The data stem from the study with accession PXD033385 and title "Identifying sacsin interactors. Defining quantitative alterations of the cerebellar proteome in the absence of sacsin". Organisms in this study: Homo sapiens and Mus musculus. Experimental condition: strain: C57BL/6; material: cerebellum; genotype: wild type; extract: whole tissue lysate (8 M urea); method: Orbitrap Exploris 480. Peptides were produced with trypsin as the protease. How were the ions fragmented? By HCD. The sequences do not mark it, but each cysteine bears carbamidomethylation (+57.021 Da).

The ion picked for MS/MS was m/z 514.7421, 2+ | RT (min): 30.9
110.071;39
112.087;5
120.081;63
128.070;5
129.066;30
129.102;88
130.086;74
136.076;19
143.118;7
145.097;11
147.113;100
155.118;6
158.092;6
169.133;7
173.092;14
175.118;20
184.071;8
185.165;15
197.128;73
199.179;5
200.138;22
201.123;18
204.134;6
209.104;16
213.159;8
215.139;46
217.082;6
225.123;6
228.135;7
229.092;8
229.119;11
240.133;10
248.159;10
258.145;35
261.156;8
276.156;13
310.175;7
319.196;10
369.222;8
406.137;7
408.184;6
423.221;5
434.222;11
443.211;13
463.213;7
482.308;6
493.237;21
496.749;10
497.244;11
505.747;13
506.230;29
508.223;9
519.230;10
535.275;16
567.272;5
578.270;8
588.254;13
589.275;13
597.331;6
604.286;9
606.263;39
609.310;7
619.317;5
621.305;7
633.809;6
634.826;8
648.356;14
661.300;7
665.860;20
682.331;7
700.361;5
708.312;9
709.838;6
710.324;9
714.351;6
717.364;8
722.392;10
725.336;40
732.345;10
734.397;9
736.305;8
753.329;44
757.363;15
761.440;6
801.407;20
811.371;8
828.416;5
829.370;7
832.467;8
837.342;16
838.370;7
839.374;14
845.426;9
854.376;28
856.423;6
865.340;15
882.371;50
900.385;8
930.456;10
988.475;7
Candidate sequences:
- [+43.0058]-RDFGSFEK: 0.90
Chemical formula: C45H65N13O15 | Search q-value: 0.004 | From protein: Superoxide dismutase [Mn], mitochondrial (Sod2, P09671) | Observed mass: 1027.470 Da
Fragment matches: {"y1": 147.11, "y1-H2O": 129.10, "y1-NH3": 130.09, "F immonium": 120.08, "b7": 882.37, "b6": 753.33, "a6": 725.34, "b5": 606.26, "y2-H2O": 258.15, "precursor-NH3 2+": 506.23, "a7": 854.38, "b7-NH3": 865.34, "b5-H2O": 588.25, "y2": 276.16, "b4": 519.23, "b6-NH3": 736.31, "a5": 578.27, "y7": 829.37, "y6": 714.35, "y3": 423.22, "R-NH3 immonium": 112.09, "y5": 567.27}